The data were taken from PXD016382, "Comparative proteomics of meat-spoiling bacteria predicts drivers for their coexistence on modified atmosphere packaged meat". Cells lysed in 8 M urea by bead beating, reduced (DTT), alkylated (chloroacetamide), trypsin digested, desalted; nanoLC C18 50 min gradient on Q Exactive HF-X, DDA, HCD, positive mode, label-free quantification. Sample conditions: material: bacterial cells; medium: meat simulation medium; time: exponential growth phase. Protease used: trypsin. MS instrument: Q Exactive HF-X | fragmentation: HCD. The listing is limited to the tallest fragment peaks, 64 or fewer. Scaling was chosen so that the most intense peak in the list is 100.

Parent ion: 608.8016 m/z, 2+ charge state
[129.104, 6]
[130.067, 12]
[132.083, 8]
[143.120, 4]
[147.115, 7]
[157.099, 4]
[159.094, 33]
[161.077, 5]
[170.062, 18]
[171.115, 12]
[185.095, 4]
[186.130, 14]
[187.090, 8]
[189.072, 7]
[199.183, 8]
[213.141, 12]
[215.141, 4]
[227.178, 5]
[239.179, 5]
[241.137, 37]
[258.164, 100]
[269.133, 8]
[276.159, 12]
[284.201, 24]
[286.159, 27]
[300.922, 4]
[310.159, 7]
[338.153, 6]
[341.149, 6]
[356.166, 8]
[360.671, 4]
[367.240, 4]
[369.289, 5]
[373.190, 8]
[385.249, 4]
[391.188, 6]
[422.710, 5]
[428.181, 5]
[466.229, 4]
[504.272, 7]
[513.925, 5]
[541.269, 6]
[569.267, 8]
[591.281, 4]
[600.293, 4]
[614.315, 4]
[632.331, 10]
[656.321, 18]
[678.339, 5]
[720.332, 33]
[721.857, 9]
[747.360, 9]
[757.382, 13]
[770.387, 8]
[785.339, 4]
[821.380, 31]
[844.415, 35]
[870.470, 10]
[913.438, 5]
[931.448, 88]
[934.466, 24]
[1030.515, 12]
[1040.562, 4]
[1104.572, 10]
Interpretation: WVSPDQLDEK - near certain
PTMs: none | Share of listed intensity explained: 50% | Bonds covered: 9 of 9 | Observed mass: 1215.589 Da | Order not fixed by the main ion series: none
Annotated peaks: 129.104: y1-H2O; 147.115: y1; 157.099: int(SP-CO); 159.094: imm. W; 185.095: int(SP); 258.164: a2; 276.159: y2; 286.159: b2; 341.149: int(PDQ); 373.190: b3; 391.188: y3; 422.710: y7++; 428.181: int(SPDQ); 466.229: y8++; 504.272: y4; 569.267: int(PDQLD); 600.293: precursor-NH3++; 614.315: y5-H2O; 632.331: y5; 747.360: y6; 844.415: y7; 913.438: y8-H2O; 931.448: y8; 1030.515: y9